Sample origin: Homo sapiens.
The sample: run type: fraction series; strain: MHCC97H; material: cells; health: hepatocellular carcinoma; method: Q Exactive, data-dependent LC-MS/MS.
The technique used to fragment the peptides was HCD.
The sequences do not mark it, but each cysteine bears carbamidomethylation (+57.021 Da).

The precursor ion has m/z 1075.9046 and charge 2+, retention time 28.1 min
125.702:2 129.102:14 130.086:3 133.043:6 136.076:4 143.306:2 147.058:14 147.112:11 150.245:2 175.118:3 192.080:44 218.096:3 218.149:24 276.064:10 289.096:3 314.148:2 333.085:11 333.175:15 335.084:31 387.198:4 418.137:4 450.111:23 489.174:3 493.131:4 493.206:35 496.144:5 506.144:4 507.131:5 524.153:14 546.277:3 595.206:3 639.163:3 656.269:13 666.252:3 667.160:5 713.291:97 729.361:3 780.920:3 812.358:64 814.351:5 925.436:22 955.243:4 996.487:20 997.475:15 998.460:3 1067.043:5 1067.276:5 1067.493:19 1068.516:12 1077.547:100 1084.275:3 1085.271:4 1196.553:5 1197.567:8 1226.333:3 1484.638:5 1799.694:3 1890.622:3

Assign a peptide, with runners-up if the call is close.
1. (carb)-MCDGCCQEAAIVGYCDAK (0.99)

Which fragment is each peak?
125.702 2 ?
129.102 14 y1-H2O
130.086 3 y1-NH3
133.043 6 imm C(cam)
136.076 4 imm Y
143.306 2 ?
147.058 14 a1
147.112 11 y1
150.245 2 ?
175.118 3 ?
192.080 44 ?
218.096 3 ?
218.149 24 y2
276.064 10 internal CD
289.096 3 internal CQ
314.148 2 ?
333.085 11 internal CDG
333.175 15 y3
335.084 31 b2
387.198 4 ?
418.137 4 internal CQE
450.111 23 b3
489.174 3 internal CQEA
493.131 4 ?
493.206 35 y4
496.144 5 internal GYCD
506.144 4 internal GCCQ
507.131 5 b4
524.153 14 ?
546.277 3 ?
595.206 3 ?
639.163 3 a5
656.269 13 y5
666.252 3 ?
667.160 5 b5
713.291 97 y6
729.361 3 ?
780.920 3 ?
812.358 64 y7
814.351 5 ?
925.436 22 y8
955.243 4 b7
996.487 20 y9
997.475 15 ?
998.460 3 ?
1067.043 5 ?
1067.276 5 b8-NH3
1067.493 19 ?
1068.516 12 ?
1077.547 100 ?
1084.275 3 ?
1085.271 4 ?
1196.553 5 y11
1197.567 8 ?
1226.333 3 ?
1484.638 5 y13
1799.694 3 y16-NH3
1890.622 3 ?

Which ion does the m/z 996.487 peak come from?
m/z 996.487: y9, the last 9 residues (AIVGYCDAK), charge 1+.

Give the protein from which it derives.
Profilin-2 (PFN2, P35080), residues 12 to 29.

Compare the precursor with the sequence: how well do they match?
With a calculated m/z of 1075.9071, the error comes to -2.3 ppm.